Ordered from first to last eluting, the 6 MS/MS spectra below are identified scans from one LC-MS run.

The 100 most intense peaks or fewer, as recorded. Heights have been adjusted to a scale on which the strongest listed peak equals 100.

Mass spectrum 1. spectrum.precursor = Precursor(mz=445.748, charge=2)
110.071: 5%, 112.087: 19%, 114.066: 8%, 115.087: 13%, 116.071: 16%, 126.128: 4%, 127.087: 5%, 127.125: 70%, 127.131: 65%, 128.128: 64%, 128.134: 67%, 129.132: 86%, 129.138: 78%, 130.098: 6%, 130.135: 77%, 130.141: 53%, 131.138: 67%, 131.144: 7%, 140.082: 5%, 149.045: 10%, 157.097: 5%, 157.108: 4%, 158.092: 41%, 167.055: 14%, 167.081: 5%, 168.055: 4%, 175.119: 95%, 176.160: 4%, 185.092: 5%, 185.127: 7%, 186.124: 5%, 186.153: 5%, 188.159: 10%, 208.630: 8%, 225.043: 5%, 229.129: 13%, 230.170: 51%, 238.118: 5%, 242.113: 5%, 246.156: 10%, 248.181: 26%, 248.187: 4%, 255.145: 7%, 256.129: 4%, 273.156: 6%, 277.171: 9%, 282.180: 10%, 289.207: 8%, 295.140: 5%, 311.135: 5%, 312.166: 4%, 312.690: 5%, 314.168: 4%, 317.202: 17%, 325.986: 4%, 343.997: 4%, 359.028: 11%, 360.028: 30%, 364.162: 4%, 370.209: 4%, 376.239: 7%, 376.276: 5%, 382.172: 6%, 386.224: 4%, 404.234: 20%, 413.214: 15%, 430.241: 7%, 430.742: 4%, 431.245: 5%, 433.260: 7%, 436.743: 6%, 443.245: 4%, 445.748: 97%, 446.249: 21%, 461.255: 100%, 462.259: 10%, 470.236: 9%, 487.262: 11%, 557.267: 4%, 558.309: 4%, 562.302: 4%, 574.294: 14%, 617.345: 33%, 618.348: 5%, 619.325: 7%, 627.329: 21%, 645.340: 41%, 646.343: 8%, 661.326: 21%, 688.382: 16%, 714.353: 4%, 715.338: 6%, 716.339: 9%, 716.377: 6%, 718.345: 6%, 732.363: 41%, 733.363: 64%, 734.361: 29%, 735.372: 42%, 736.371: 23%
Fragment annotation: 175.12: y_1 +R | 246.16: y_2 +A | 430.24: y_4 +PS | 487.26: y_5 +G | 574.29: y_6 +S | 317.20: b_1 +(+229.16)-S | 404.23: b_2 +S | 461.26: b_3 +G | 558.31: b_4 +P | 645.34: b_5 +S | 716.38: b_6 +A | 157.11: y_1-H2O | 158.09: y_1-NH3 | 229.13: y_2-NH3 | 413.21: y_4-NH3 | 470.24: y_5-NH3 | 557.27: y_6-NH3 | 386.22: b_2-H2O | 443.25: b_3-H2O | 627.33: b_5-H2O | 289.21: a_1 | 376.24: a_2 | 433.26: a_3 | 617.35: a_5 | 688.38: a_6 | 436.74: precursor-H2O++ | 445.75: precursor++ | 157.10: internal PS-CO | 167.08: internal PS-H2O | 185.09: internal PS | 238.12: internal PSA-H2O | 242.11: internal SGP | 256.13: internal PSA | 112.09: R-NH3 immonium | 230.17: intact tag | 126.13: tag reporter | 127.13: tag reporter | 127.13: tag reporter | 128.13: tag reporter | 128.13: tag reporter | 129.13: tag reporter | 129.14: tag reporter | 130.14: tag reporter | 130.14: tag reporter | 131.14: tag reporter | 131.14: tag reporter | 446.25: precursor++ M+1 | 462.26: b_3 M+1 | 618.35: a_5 M+1 | 646.34: b_5 M+1
Assignment: (+229.16)-SSGPSAR (99%)
Backbone bonds with an ion: 6 of 6; Taxon: Homo sapiens

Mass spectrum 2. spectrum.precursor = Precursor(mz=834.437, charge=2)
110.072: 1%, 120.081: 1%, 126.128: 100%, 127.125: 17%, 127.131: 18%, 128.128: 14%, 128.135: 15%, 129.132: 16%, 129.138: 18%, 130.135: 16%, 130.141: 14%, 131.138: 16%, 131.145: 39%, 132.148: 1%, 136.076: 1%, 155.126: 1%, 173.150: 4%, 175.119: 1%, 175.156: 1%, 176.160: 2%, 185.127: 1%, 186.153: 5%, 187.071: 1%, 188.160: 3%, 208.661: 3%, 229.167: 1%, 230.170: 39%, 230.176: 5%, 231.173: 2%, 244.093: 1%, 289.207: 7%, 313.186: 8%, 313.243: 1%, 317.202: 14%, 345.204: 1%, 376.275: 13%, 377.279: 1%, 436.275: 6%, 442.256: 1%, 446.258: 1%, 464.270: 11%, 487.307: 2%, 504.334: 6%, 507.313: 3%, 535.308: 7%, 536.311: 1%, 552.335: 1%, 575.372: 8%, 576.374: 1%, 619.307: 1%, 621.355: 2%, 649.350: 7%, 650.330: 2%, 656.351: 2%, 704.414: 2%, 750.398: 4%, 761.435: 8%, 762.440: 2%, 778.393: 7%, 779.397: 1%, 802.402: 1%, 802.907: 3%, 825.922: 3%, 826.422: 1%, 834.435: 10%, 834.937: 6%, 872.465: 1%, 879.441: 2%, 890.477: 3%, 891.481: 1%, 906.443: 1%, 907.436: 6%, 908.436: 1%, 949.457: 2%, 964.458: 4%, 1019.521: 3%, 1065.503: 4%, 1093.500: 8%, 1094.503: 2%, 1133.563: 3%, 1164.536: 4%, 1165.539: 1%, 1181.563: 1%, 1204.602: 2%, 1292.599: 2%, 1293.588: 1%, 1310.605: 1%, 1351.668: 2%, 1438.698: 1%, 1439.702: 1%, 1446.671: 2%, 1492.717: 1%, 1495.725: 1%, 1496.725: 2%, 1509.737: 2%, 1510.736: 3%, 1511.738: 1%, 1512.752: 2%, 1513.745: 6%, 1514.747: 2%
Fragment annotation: 376.28: y_1 +K(+229.16) | 504.33: y_2 +Q | 575.37: y_3 +A | 704.41: y_4 +E | 761.44: y_5 +G | 890.48: y_6 +E | 1019.52: y_7 +E | 1133.56: y_8 +N | 1204.60: y_9 +A | 1351.67: y_10 +F | 317.20: b_1 +(+229.16)-S | 464.27: b_2 +F | 535.31: b_3 +A | 649.35: b_4 +N | 778.39: b_5 +E | 907.44: b_6 +E | 964.46: b_7 +G | 1093.50: b_8 +E | 1164.54: b_9 +A | 1292.60: b_10 +Q | 487.31: y_2-NH3 | 872.47: y_6-H2O | 446.26: b_2-H2O | 289.21: a_1 | 436.28: a_2 | 507.31: a_3 | 621.36: a_4 | 750.40: a_5 | 879.44: a_6 | 1065.50: a_8 | 825.92: precursor-NH3++ | 834.44: precursor++ | 187.07: internal EG | 244.09: internal NE | 120.08: F immonium | 230.17: intact tag | 126.13: tag reporter | 127.13: tag reporter | 127.13: tag reporter | 128.13: tag reporter | 128.14: tag reporter | 129.13: tag reporter | 129.14: tag reporter | 130.14: tag reporter | 130.14: tag reporter | 131.14: tag reporter | 131.15: tag reporter | 132.15: tag reporter M+1 | 231.17: intact tag M+1 | 377.28: y_1 M+1 | 536.31: b_3 M+1 | 576.37: y_3 M+1 | 762.44: y_5 M+1 | 779.40: b_5 M+1 | 826.42: precursor-NH3++ M+1 | 834.94: precursor++ M+1 | 891.48: y_6 M+1 | 908.44: b_6 M+1 | 1094.50: b_8 M+1 | 1165.54: b_9 M+1
Assignment: (+229.16)-SFANEEGEAQK(+229.16) (99%)
Backbone bonds with an ion: 10 of 10; Taxon: Homo sapiens

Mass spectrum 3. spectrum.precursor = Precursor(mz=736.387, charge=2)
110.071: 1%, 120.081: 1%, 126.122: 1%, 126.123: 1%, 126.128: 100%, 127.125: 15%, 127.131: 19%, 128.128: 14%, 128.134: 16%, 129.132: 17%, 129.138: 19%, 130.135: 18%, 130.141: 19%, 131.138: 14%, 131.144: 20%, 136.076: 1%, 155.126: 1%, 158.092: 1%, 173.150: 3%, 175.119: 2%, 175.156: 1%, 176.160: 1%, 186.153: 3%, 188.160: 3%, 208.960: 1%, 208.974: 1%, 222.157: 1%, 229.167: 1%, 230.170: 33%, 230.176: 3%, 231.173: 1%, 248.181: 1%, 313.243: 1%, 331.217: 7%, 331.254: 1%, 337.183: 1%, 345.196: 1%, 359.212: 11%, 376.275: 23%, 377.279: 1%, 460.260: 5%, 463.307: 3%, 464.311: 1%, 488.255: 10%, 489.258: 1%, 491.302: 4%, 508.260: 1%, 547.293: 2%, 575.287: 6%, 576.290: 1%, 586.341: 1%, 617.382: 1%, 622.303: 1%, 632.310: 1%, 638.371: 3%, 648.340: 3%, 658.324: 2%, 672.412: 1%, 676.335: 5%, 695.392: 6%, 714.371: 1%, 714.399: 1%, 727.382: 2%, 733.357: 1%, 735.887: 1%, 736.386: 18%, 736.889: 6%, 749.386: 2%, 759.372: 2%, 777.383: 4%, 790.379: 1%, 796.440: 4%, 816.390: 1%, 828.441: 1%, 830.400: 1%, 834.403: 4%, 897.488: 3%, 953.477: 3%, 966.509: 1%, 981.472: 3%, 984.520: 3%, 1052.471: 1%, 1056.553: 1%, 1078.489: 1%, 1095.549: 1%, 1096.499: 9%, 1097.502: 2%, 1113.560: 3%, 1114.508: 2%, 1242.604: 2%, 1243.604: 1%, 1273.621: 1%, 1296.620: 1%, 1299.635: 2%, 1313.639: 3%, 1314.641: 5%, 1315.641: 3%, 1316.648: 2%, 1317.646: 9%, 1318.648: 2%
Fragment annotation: 376.28: y_1 +K(+229.16) | 491.30: y_2 +D | 638.37: y_3 +F | 695.39: y_4 +G | 796.44: y_5 +T | 897.49: y_6 +T | 984.52: y_7 +S | 1113.56: y_8 +E | 359.21: b_1 +(+229.16)-E | 488.26: b_2 +E | 575.29: b_3 +S | 676.34: b_4 +T | 777.38: b_5 +T | 834.40: b_6 +G | 981.47: b_7 +F | 1096.50: b_8 +D | 966.51: y_7-H2O | 1095.55: y_8-H2O | 658.32: b_4-H2O | 759.37: b_5-H2O | 816.39: b_6-H2O | 1078.49: b_8-H2O | 331.22: a_1 | 460.26: a_2 | 547.29: a_3 | 648.34: a_4 | 749.39: a_5 | 953.48: a_7 | 727.38: precursor-H2O++ | 736.39: precursor++ | 120.08: F immonium | 230.17: intact tag | 126.12: tag reporter | 126.12: tag reporter | 126.13: tag reporter | 127.13: tag reporter | 127.13: tag reporter | 128.13: tag reporter | 128.13: tag reporter | 129.13: tag reporter | 129.14: tag reporter | 130.14: tag reporter | 130.14: tag reporter | 131.14: tag reporter | 131.14: tag reporter | 231.17: intact tag M+1 | 377.28: y_1 M+1 | 489.26: b_2 M+1 | 576.29: b_3 M+1 | 736.89: precursor++ M+1 | 1097.50: b_8 M+1
Assignment: (+229.16)-EESTTGFDK(+229.16) (99%)
Backbone bonds with an ion: 8 of 8; Taxon: Homo sapiens

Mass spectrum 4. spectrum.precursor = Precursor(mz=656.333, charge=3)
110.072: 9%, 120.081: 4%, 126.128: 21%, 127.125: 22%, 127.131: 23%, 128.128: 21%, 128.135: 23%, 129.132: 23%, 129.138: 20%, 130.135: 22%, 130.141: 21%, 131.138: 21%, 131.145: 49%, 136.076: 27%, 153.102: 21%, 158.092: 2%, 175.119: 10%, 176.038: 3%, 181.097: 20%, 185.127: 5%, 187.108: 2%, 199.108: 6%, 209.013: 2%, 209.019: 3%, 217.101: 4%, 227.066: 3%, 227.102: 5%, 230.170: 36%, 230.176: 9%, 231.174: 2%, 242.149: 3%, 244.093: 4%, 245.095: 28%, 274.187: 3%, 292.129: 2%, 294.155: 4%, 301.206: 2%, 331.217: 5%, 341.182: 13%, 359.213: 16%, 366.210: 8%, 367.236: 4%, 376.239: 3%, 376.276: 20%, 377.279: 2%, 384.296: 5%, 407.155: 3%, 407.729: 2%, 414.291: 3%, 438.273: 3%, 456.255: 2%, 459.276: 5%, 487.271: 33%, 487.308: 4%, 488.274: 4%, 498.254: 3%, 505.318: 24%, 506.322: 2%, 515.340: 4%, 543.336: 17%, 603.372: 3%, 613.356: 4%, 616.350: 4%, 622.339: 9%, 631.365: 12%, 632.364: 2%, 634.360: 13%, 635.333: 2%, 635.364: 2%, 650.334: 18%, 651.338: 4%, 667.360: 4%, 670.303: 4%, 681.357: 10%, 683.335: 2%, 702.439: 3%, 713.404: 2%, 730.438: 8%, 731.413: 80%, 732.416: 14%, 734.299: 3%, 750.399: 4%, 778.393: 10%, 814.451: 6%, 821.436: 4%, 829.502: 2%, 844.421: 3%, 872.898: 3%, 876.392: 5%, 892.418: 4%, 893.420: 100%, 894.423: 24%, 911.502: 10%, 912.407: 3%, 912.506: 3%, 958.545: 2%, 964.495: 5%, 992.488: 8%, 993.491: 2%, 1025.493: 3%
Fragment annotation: 376.28: y_1 +K(+229.16) | 505.32: y_2 +E | 634.36: y_3 +E | 731.41: y_4 +P | 366.21: y_4++ | 359.21: b_1 +(+229.16)-E | 487.27: b_2 +Q | 650.33: b_3 +Y | 778.39: b_4 +Q | 893.42: b_5 +D | 992.49: b_6 +V | 487.31: y_2-H2O | 616.35: y_3-H2O | 713.40: y_4-H2O | 814.45: y_5-CH4SO | 911.50: y_6-CH4SO | 876.39: b_5-NH3 | 331.22: a_1 | 459.28: a_2 | 622.34: a_3 | 750.40: a_4 | 964.50: a_6 | 199.11: internal PE-CO | 217.10: internal PM(+15.99)-CO | 227.10: internal PE | 244.09: internal QD | 245.10: internal PM(+15.99) | 292.13: internal QY | 407.16: internal YQD | 136.08: Y immonium | 230.17: intact tag | 126.13: tag reporter | 127.13: tag reporter | 127.13: tag reporter | 128.13: tag reporter | 128.14: tag reporter | 129.13: tag reporter | 129.14: tag reporter | 130.14: tag reporter | 130.14: tag reporter | 131.14: tag reporter | 131.15: tag reporter | 231.17: intact tag M+1 | 377.28: y_1 M+1 | 488.27: b_2 M+1 | 506.32: y_2 M+1 | 635.36: y_3 M+1 | 651.34: b_3 M+1 | 732.42: y_4 M+1 | 894.42: b_5 M+1 | 912.51: y_6-CH4SO M+1 | 993.49: b_6 M+1
Assignment: (+229.16)-EQYQDVPM(+15.99)PEEK(+229.16) (99%)
Backbone bonds with an ion: 10 of 11; Taxon: Homo sapiens

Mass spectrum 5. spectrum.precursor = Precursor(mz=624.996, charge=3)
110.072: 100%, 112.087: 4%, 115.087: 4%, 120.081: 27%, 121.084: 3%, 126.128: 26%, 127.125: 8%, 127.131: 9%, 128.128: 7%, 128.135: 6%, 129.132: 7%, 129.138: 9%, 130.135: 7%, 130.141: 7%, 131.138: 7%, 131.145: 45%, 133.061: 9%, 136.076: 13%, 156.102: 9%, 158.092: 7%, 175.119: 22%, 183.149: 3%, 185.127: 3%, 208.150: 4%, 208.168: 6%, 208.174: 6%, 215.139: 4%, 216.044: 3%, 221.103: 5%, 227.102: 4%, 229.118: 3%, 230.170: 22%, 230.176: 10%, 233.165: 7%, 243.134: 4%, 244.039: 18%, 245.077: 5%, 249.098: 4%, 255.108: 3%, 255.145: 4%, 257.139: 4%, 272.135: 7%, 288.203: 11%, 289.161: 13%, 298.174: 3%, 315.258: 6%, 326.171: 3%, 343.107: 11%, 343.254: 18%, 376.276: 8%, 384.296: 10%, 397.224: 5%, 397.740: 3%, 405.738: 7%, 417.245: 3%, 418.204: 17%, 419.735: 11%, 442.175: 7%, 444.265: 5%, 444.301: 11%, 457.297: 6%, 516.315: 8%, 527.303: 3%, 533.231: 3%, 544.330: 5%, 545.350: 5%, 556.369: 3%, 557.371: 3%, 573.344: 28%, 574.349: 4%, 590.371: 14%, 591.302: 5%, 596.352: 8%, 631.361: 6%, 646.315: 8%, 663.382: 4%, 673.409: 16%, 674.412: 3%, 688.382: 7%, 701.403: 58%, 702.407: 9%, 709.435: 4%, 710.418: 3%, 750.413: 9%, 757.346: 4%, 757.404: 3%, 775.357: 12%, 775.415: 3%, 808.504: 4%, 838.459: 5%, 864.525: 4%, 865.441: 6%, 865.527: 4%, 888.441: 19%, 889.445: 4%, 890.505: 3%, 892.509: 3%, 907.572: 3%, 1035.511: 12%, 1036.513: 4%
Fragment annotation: 175.12: y_1 +R | 289.16: y_2 +N | 418.20: y_3 +E | 533.23: y_4 +D | 646.32: y_5 +L | 775.36: y_6 +E | 888.44: y_7 +I | 1035.51: y_8 +F | 343.25: b_1 +(+229.16)-L | 444.30: b_2 +T | 573.34: b_3 +E | 701.40: b_4 +Q | 838.46: b_5 +H | 419.74: b_5++ | 158.09: y_1-NH3 | 272.14: y_2-NH3 | 757.35: y_6-H2O | 315.26: a_1 | 545.35: a_3 | 673.41: a_4 | 215.14: internal IE-CO | 229.12: internal LD | 243.13: internal IE | 245.08: internal DE | 110.07: H immonium | 112.09: R-NH3 immonium | 120.08: F immonium | 230.17: intact tag | 126.13: tag reporter | 127.13: tag reporter | 127.13: tag reporter | 128.13: tag reporter | 128.14: tag reporter | 129.13: tag reporter | 129.14: tag reporter | 130.14: tag reporter | 130.14: tag reporter | 131.14: tag reporter | 131.15: tag reporter | 121.08: F immonium M+1 | 574.35: b_3 M+1 | 674.41: a_4 M+1 | 702.41: b_4 M+1 | 889.45: y_7 M+1 | 1036.51: y_8 M+1
Assignment: (+229.16)-LTEQHFIELDENR (99%)
Backbone bonds with an ion: 12 of 12; Taxon: Homo sapiens

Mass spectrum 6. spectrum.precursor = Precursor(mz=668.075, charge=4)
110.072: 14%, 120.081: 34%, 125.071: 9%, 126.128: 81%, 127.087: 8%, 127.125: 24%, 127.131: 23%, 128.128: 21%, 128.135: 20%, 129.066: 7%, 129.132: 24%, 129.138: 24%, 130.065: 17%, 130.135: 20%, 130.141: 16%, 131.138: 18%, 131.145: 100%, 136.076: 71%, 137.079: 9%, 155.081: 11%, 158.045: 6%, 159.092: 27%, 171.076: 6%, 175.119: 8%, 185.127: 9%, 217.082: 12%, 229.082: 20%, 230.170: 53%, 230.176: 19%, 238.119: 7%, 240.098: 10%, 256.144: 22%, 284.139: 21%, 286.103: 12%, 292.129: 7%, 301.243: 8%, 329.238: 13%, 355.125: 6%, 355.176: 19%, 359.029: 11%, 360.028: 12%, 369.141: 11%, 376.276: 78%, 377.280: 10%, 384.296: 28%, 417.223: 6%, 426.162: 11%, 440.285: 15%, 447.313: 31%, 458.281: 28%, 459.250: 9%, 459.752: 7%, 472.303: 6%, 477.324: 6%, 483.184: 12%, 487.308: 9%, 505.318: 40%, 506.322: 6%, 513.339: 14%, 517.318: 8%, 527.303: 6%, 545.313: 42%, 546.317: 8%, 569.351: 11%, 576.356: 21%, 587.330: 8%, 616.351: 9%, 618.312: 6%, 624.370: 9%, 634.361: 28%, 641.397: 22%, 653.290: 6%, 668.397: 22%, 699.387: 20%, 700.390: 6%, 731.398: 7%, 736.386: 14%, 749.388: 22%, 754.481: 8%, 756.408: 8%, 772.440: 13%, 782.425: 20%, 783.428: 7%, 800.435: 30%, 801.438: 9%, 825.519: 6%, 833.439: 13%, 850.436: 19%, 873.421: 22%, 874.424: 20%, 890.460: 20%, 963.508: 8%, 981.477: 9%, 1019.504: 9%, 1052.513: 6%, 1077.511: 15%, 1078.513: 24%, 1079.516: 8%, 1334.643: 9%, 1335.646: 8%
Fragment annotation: 376.28: y_1 +K(+229.16) | 505.32: y_2 +E | 634.36: y_3 +E | 749.39: y_4 +D | 850.44: y_5 +T | 981.48: y_6 +M | 1052.51: y_7 +A | 329.24: b_1 +(+229.16)-V | 458.28: b_2 +E | 545.31: b_3 +S | 699.39: b_5 +PG | 800.44: b_6 +T | 963.51: b_7 +Y | 1334.64: b_10 +QQD | 487.31: y_2-H2O | 616.35: y_3-H2O | 527.30: b_3-H2O | 782.43: b_6-H2O | 301.24: a_1 | 517.32: a_3 | 772.44: a_6 | 355.18: internal PWA | 136.08: Y immonium | 159.09: W immonium | 230.17: intact tag | 126.13: tag reporter | 127.13: tag reporter | 127.13: tag reporter | 128.13: tag reporter | 128.14: tag reporter | 129.13: tag reporter | 129.14: tag reporter | 130.14: tag reporter | 130.14: tag reporter | 131.14: tag reporter | 131.15: tag reporter | 137.08: Y immonium M+1 | 377.28: y_1 M+1 | 506.32: y_2 M+1 | 546.32: b_3 M+1 | 700.39: b_5 M+1 | 783.43: b_6-H2O M+1 | 801.44: b_6 M+1 | 1335.65: b_10 M+1
Assignment: (+229.16)-VESPGTYQQDPWAMTDEEK(+229.16) (99%)
Backbone bonds with an ion: 14 of 18; Taxon: Homo sapiens

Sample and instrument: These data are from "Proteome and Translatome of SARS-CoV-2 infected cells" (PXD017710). Taxon: Homo sapiens. Recorded for this sample: run type: fraction series; material: cells; fraction: 2. Digested with trypsin. Peptides were fragmented with HCD and the spectra were recorded on Q Exactive HF.